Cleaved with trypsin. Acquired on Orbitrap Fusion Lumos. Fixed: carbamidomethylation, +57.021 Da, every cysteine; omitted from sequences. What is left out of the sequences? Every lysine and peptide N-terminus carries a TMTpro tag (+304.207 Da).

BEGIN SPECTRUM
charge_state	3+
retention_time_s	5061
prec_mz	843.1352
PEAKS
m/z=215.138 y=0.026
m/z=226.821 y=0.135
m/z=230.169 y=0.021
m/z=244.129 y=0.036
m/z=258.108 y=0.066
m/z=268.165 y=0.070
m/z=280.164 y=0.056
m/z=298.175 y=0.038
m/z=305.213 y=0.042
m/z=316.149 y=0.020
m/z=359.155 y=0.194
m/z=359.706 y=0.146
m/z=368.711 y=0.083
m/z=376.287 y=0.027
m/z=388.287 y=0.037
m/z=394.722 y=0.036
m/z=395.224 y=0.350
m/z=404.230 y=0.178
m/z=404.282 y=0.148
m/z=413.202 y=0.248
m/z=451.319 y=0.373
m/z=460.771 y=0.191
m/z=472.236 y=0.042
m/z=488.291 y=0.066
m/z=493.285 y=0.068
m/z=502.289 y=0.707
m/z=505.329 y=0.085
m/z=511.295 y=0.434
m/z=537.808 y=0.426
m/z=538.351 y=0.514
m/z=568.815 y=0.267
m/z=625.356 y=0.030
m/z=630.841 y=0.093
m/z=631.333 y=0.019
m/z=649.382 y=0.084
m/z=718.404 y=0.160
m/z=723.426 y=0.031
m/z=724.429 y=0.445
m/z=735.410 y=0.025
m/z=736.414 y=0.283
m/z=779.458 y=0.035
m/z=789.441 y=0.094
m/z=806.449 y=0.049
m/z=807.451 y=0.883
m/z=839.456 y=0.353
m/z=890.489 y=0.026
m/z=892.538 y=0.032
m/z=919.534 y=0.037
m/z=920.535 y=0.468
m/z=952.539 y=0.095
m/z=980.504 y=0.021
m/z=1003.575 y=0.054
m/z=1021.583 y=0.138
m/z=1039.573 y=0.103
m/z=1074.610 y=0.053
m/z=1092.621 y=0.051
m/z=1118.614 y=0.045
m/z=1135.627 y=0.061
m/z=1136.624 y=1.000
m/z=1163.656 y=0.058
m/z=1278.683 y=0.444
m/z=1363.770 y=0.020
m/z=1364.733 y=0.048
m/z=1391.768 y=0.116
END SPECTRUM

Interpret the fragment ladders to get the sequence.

In neutral form, the 3+ precursor at m/z 843.1352 has a mass of 2526.384 Da.

y-ion ladder, read starting at the C-terminus, from H2O plus a proton (19.018):
y1 451.319: +432.301 = K(+304.21)
y2 538.351: +87.032 = S
y3 724.429: +186.078 = W
y4 839.456: +115.027 = D
y5 952.539: +113.083 = L/I
y6 1039.573: +87.034 = S
y7 1136.624: +97.051 = P
y9 1364.733: +228.109 = a mass that would fit D + L/I, or E + V, or M + P
Delta mass, final y ion to intact peptide (MH+): 1162.66 = a gap, left open

b ladder from the N-terminus, baseline proton = 1.007:
b1 404.282: +403.275 = V with the terminal +304.21
b2 505.329: +101.047 = T
b4 649.382: +144.053 = a mass that would fit G + S
b5 736.414: +87.032 = S
b6 807.451: +71.037 = A
b7 920.535: +113.084 = L/I
b8 1021.583: +101.048 = T
b9 1092.621: +71.038 = A
b10 1163.656: +71.035 = A
b11 1278.683: +115.027 = D
b12 1391.768: +113.085 = L/I

Together the steps give VT{144.053}SALTAADLPSLDWSK, with each open stretch written as its mass. L stands for leucine or isoleucine, which have the same mass.

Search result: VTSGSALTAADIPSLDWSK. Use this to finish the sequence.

144.053 = SG (calculated 144.053)
The peptide's calculated mass is 2526.383 Da.

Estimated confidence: 99%
What each peak is: y1 (451.319), y2 (538.351), y3 (724.429), y4 (839.456), y5 (952.539), y6 (1039.573), y7 (1136.624), y7++ (568.815), y8++ (625.356), y9 (1364.733), b1 (404.282), b2 (505.329), b4 (649.382), b5 (736.414), b6 (807.451), b7 (920.535), b8 (1021.583), b9 (1092.621), b10 (1163.656), b11 (1278.683), b12 (1391.768), y7-H2O (1118.614), b6-H2O (789.441), b8-H2O (1003.575), b9-H2O (1074.610), a1 (376.287), a6 (779.458), a7 (892.538), a12 (1363.770), int(LT) (215.138), int(TAA) (244.129), int(AAD) (258.108), int(IPS-H2O) (280.164), int(IPS) (298.175), int(SLD) (316.149), int(TAAD) (359.155), int(DIPS) (413.202), cleaved tag (305.213)